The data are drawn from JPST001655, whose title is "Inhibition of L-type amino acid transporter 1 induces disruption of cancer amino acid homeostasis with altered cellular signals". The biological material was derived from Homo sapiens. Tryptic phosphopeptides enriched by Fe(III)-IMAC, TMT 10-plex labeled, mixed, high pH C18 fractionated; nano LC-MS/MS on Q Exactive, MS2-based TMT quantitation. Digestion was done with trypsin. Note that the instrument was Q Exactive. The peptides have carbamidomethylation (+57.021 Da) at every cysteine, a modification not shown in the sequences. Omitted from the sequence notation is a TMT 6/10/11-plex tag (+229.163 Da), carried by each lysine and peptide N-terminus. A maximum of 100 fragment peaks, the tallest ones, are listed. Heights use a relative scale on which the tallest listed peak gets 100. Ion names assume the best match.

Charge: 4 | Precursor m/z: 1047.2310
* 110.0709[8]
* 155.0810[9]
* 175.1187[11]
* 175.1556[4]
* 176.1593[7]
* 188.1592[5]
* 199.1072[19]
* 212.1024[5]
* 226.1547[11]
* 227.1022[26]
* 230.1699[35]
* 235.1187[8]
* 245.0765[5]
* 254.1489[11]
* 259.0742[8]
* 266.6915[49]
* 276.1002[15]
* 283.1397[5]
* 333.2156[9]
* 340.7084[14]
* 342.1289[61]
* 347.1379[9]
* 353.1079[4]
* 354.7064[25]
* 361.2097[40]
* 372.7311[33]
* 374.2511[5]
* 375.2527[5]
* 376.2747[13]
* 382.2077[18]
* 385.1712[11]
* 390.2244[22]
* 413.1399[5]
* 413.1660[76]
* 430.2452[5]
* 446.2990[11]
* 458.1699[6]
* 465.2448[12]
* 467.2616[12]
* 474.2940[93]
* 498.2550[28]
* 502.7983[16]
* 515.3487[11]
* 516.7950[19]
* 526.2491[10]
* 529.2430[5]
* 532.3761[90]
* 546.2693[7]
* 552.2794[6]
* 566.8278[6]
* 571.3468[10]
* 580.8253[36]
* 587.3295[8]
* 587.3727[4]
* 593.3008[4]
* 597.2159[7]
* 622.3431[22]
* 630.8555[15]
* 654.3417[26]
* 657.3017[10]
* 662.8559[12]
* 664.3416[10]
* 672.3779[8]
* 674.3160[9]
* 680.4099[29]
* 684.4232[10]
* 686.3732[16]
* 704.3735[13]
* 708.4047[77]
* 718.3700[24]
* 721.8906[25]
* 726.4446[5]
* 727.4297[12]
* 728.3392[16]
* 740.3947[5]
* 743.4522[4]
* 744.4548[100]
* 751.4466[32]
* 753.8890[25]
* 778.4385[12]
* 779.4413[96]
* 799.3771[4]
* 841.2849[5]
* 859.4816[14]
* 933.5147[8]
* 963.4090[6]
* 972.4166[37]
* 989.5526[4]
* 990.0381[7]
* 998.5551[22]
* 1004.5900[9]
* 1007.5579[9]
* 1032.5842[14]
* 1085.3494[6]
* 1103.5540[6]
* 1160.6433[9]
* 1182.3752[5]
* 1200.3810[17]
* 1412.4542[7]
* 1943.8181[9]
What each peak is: 175.12 is y1+, 532.38 is y2+, 266.69 is y2++, 744.45 is y4+, 372.73 is y4++, 859.48 is y5+, 430.25 is y5++, 1103.55 is y7+, 552.28 is y7++, 674.32 is y9++, 361.21 is b1+, 474.29 is b2+, 571.35 is b3+, 708.40 is b4+, 354.71 is b4++, 779.44 is b5+, 390.22 is b5++, 933.51 is b7+, 467.26 is b7++, 1032.58 is b8+, 516.80 is b8++, 1160.64 is b9+, 580.83 is b9++, 654.34 is b10++, 718.37 is b11++, 753.89 is b12++, 515.35 is y2-NH3+, 726.44 is y4-H2O+, 727.43 is y4-NH3+, 1943.82 is y15-H3PO4+, 972.42 is y15-H3PO4++, 333.22 is a1+, 446.30 is a2+, 680.41 is a4+, 751.45 is a5+, 1004.59 is a8+, 155.08 is PG internal, 199.11 is PE-CO internal, 227.10 is PE internal, 235.12 is PH internal, 245.08 is ED internal, 254.15 is PGV internal, 276.10 is QM[+15.9949] internal, 342.13 is PED internal, 347.14 is M[+15.9949]QA internal, 382.21 is PGVQ internal, 413.17 is PEDA internal, 526.25 is PEDAI internal, 529.24 is PGVQM[+15.9949] internal, 657.30 is PGVQM[+15.9949]Q internal, 110.07 is imm H, 230.17 is tag ion
Peptide: MLPHAPGVQM[+15.9949]QAIPEDAIPEES[+79.9663]GDEDEDDPDKR
ID confidence: 0.99
Modifications: oxidation on M10 and phosphorylation on S22
Elemental formula: C167[13C]8H276N43[15N]2O67PS2
Source protein: Histone deacetylase 1 (HDAC1, Q13547)
Taxon: Homo sapiens
Observed mass: 4184.895 Da